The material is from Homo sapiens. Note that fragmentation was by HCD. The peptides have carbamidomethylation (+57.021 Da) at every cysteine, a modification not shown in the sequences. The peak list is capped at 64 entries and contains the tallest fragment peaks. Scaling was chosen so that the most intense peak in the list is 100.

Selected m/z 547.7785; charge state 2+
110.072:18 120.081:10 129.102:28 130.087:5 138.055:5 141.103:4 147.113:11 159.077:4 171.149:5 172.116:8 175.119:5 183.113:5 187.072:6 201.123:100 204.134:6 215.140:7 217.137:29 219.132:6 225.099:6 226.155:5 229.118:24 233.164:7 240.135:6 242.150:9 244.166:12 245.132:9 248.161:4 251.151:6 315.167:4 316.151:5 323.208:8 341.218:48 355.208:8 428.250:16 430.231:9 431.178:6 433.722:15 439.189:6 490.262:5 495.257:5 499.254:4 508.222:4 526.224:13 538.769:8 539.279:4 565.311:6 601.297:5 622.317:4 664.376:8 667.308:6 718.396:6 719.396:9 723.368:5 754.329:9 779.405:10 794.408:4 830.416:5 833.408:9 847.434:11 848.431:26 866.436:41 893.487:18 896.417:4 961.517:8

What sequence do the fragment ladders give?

The precursor, m/z 547.7785 with charge state 2+, has neutral mass 1093.542 Da.

y-ion ladder, read starting at the C-terminus, from H2O plus a proton (19.018):
y1 147.113: +128.095 = K
y2 244.166: +97.053 = P
y3 341.218: +97.052 = P
y4 428.250: +87.032 = S
y5 565.311: +137.061 = H
y6 664.376: +99.065 = V
y7 779.405: +115.029 = D
y8 866.436: +87.031 = S
Difference between MH+ and the last y ion: 228.11 = a gap that fits D + L/I, or E + V (order open)

From a start of one proton (1.007), the b ions read from the N-terminal end:
b2 229.118: +228.111 = a gap that fits D + L/I, or E + V, or M + P (order open)
b3 316.151: +87.033 = S
b4 431.178: +115.027 = D
b6 667.308: +236.130 = a gap that fits H + V (order open)

From these steps alone: [gap 228.111]SDVHSPPK.

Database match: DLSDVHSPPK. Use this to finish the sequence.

228.111 = DL (calculated 228.111)
The peptide's calculated mass is 1093.540 Da.

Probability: 0.99
Peak labels: 147.113 [y(1)]; 244.166 [y(2)]; 341.218 [y(3)]; 428.250 [y(4)]; 565.311 [y(5)]; 664.376 [y(6)]; 779.405 [y(7)]; 866.436 [y(8)]; 433.722 [y(8)^2]; 490.262 [y(9)^2]; 229.118 [b(2)]; 316.151 [b(3)]; 431.178 [b(4)]; 667.308 [b(6)]; 129.102 [y(1)-H2O]; 130.087 [y(1)-NH3]; 226.155 [y(2)-H2O]; 323.208 [y(3)-H2O]; 848.431 [y(8)-H2O]; 961.517 [y(9)-H2O]; 201.123 [a(2)]; 538.769 [precursor-H2O^2]; 225.099 [int(HS)]; 110.072 [imm H]